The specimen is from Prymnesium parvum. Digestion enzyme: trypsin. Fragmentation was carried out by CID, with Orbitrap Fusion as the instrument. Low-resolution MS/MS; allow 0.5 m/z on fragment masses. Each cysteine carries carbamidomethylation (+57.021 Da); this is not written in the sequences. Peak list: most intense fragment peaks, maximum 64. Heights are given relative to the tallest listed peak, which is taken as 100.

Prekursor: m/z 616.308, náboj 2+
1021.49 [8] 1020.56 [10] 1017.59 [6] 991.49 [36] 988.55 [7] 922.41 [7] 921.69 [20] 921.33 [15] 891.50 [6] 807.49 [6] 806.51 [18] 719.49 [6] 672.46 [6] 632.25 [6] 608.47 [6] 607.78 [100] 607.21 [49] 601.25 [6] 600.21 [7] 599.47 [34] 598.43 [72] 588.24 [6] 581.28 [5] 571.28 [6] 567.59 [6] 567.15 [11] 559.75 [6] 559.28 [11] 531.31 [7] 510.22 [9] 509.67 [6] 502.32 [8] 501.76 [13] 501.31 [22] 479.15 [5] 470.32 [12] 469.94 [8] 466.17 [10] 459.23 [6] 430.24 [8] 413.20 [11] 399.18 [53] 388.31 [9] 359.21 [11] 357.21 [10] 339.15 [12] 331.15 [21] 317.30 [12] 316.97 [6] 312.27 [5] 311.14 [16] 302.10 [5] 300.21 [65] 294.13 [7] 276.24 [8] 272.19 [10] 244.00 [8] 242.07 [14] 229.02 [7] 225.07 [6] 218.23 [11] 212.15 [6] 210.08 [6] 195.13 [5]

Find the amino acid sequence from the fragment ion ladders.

With m/z 616.308 and charge 2+, the precursor has a neutral mass of 1230.601 Da.

y series, C-terminal residue first, counted from water plus a proton (19.018):
y2 244.00: +224.98 = a gap, perhaps K/Q + P
y3 331.15: +87.15 = S
y4 430.24: +99.09 = V
y5 531.31: +101.07 = T
y6 632.25: +100.94 = T
y7 719.49: +87.24 = S
y8 806.51: +87.02 = S
y9 921.69: +115.18 = D
y10 1020.56: +98.87 = V
Step from the last y ion to MH+: 211.05 = a gap, perhaps N + P

b series (read from the N-terminus; start 1.007, a proton):
b2 212.15: +211.14 = a gap, perhaps N + P
b3 311.14: +98.99 = V
b 600.21: +289.07 = a gap, perhaps C(+57.02) + E
b 988.55: +388.34 = a stretch that the mass alone does not identify
Mass difference, last b ion to MH+ minus H2O: 225.05 = a gap, perhaps K/Q + P

Reading, N- to C-terminus: <211.14>VDSSTTVS<224.98> (unresolved stretches are given as masses).

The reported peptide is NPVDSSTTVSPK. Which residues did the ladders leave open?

211.14: NP, 211.096 by calculation
224.98: PK, 225.148 by calculation
The whole peptide comes to 1230.609 Da, against 1230.601 measured.

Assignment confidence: 99%
Interpreted peaks: 244.00 = y2 | 331.15 = y3 | 430.24 = y4 | 531.31 = y5 | 632.25 = y6 | 719.49 = y7 | 806.51 = y8 | 921.69 = y9 | 1020.56 = y10 | 559.28 = y11²⁺ | 212.15 = b2 | 311.14 = b3 | 600.21 = b6 | 988.55 = b10 | 413.20 = y4-NH3 | 195.13 = b2-NH3 | 294.13 = b3-NH3 | 607.78 = prec-H2O²⁺ | 807.49 = y8 13C